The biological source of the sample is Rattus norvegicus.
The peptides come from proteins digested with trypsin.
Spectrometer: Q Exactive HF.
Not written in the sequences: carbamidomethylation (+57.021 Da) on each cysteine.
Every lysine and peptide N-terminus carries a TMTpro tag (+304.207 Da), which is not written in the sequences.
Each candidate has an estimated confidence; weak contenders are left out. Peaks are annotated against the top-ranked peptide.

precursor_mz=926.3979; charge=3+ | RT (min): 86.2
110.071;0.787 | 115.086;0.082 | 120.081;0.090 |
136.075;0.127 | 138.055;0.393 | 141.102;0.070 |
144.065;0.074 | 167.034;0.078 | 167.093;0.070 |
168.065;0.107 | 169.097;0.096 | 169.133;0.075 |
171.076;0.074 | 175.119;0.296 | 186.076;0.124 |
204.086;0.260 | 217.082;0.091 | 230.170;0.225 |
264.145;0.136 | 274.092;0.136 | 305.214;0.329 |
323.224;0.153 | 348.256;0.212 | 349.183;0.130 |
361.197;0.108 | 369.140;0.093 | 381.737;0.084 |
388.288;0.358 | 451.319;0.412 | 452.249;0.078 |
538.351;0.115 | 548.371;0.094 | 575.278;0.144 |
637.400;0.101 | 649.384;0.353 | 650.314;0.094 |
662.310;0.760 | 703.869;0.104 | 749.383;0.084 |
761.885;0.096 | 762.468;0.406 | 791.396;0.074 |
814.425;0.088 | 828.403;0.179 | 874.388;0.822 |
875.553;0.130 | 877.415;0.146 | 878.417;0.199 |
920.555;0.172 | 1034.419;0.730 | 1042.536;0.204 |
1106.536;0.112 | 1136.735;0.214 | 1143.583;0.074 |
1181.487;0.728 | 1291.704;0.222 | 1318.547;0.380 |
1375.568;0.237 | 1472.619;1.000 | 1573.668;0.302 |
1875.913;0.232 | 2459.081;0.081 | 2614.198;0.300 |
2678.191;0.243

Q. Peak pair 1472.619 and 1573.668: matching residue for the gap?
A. With a residue mass of 101.048, threonine (T) matches the gap of 101.049.

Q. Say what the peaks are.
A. 175.119 is y1 +R | 349.183 is y3 +SS | 575.278 is y5 +PE | 662.310 is y6 +S | 874.388 is y8 +PD | 1034.419 is y9 +C | 1181.487 is y10 +F | 1318.547 is y11 +H | 1375.568 is y12 +G | 1472.619 is y13 +P | 1573.668 is y14 +T | 452.249 is b1 +M(+15.99) | 650.314 is b3-H3PO4 | 749.383 is b4-H3PO4 | 878.417 is b5-H3PO4 | 1106.536 is b7-H3PO4 | 217.082 is int. DT | 110.071 is immonium H | 120.081 is immonium F | 305.214 is whole tag

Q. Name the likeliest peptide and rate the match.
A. {"M(+15.99)ES(+79.97)VELDTPGHFCPDSPESSR": 0.99}

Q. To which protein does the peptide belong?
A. Ankyrin repeat domain-containing protein 34A (Ankrd34a, Q5BJT1), residues 335 to 355.

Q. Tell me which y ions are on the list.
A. y1, y3, y5, y6, y8, y9, y10, y11, y12, y13 and y14.

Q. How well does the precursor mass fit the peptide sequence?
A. Against the calculated m/z of 926.3967, the error is +1.3 ppm.

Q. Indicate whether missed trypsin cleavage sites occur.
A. Missed cleavages: none.